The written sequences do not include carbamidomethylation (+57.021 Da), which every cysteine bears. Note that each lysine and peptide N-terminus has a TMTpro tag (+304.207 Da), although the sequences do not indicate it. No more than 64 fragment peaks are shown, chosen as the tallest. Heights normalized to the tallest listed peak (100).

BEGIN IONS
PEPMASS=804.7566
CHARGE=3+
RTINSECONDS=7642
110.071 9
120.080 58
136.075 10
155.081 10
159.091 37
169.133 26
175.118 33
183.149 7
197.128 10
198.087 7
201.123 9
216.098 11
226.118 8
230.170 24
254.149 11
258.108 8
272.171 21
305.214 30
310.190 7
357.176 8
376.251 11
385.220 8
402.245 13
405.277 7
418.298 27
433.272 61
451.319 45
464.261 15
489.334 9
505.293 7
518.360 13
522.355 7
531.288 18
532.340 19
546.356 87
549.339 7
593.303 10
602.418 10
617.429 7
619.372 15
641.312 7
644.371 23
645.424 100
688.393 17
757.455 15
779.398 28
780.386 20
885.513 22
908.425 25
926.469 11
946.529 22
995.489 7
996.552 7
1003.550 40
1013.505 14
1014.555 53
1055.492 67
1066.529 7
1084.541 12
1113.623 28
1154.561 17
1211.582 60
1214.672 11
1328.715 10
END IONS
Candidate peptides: {"INSCFSANTVEQIIENLR": 0.99}
Modified residues: only the fixed ones
Monoisotopic mass: 2411.2439 Da
Bond coverage: 16 of 17
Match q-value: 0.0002
Source protein: 3-hydroxyisobutyryl-CoA hydrolase, mitochondrial (Hibch, Q8QZS1)
Precursor neutral mass: 2411.248 Da
Assignments:
- 120.080: imm(F)
- 1014.555: y8
- 175.118: y1
- 305.214: whole tag
- 1113.623: y9
- 779.398: b4
- 418.298: b1
- 644.371: y5
- 885.513: y7
- 532.340: b2
- 531.288: y4
- 757.455: y6
- 619.372: b3
- 1013.505: b6
- 402.245: y3
- 1084.541: b7
- 926.469: b5
- 1214.672: y10
- 1328.715: y11
- 357.176: int. VEQ
- 385.220: y3-NH3
- 995.489: b6-H2O
- 996.552: y8-H2O
- 1066.529: b7-H2O

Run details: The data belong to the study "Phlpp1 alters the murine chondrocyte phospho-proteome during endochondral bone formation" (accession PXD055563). The sample derives from Mus musculus. The sample: material: chondrocytes; extract: total protein (unenriched); fraction: 10. The protease here was trypsin. Mass spectrometer used: Orbitrap Fusion Lumos.